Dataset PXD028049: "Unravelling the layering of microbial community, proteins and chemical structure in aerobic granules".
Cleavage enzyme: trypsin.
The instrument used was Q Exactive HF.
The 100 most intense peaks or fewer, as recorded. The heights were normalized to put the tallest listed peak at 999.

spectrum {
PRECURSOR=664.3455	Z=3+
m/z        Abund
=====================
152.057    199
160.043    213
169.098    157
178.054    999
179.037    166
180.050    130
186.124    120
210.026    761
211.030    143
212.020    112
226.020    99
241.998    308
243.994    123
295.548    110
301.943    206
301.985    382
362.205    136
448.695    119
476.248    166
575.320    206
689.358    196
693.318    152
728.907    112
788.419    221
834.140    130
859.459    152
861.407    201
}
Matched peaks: 788.42 -> y8, 575.32 -> y6, 861.41 -> b8, 689.36 -> y7, 476.25 -> y5, 859.46 -> y9, 693.32 -> b6, 362.21 -> y4, 186.12 -> y2-H2O
Proposed sequence: TNKDYAPAIGTAVNVNSAGK 90%
Elemental formula: C85H139N25O30
Backbone bonds with an ion: 8 of 19
Neutral mass: 1990.015 Da
Termini: one end was not made by the enzyme